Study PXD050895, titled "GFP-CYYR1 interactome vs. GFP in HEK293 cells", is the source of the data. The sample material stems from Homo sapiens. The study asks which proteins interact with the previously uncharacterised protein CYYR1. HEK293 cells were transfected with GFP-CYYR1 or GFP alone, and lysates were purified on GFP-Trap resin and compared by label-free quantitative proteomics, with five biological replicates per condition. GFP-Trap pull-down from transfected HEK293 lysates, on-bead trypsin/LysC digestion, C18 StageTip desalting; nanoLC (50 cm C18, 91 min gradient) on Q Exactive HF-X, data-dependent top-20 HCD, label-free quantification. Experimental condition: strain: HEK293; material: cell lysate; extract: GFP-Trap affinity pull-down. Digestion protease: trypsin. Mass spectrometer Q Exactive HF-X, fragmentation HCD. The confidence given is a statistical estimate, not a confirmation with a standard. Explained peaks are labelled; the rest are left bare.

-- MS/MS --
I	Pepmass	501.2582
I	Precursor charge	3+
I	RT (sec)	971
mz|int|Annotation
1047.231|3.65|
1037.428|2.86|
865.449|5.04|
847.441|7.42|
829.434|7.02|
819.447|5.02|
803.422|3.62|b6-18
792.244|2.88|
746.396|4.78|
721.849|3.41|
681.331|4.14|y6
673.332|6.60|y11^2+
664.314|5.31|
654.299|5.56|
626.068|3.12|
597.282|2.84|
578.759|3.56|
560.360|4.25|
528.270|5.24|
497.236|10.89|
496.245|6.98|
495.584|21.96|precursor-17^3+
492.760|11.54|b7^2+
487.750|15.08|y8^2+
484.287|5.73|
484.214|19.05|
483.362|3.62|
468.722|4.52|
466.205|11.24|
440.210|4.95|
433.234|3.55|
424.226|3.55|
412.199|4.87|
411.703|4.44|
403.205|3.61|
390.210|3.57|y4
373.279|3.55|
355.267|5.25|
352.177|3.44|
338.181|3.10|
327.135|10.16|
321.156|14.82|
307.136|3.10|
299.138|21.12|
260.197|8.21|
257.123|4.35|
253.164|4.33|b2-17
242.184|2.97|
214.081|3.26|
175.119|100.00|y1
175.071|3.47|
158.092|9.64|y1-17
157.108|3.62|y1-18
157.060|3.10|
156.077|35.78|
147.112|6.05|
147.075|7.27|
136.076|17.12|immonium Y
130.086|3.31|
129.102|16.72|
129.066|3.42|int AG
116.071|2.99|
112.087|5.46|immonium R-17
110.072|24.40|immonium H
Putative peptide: RLEEHRYQSAGR (0.98)
Theoretical neutral mass: 1500.7546 Da
Explained intensity: 42%
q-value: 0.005
Protein match: Choline/ethanolaminephosphotransferase 1 (CEPT1, Q9Y6K0)
Location: 50-61
Precursor neutral mass: 1500.753 Da
Residues the ladder does not order: L2-E4, H5-R6, S9-G11